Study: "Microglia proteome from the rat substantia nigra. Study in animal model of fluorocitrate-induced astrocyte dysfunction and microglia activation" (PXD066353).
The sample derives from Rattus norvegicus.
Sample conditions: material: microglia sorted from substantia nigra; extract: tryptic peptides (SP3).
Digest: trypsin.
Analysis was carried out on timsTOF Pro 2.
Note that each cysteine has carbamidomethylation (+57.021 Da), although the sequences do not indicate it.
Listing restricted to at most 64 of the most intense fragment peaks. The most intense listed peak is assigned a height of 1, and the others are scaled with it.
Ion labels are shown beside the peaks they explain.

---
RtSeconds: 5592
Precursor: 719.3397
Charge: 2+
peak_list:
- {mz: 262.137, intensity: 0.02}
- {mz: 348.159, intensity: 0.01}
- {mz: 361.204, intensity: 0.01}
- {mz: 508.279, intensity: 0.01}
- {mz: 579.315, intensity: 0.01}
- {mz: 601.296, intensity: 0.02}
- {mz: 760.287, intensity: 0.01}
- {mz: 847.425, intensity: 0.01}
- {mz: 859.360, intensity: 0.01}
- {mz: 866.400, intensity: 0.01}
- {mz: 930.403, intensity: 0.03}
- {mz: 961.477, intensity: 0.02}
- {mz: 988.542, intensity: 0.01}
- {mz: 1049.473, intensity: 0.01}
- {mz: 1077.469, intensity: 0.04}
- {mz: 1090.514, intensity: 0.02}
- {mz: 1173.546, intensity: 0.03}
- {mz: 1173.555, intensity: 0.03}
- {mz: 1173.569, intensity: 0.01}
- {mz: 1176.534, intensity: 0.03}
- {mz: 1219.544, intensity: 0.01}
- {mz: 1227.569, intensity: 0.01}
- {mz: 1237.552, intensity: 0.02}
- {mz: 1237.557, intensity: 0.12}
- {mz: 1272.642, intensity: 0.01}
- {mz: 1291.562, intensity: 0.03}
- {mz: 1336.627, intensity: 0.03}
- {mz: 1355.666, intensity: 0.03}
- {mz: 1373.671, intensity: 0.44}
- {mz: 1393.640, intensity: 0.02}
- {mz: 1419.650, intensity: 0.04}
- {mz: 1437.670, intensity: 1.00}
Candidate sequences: unassigned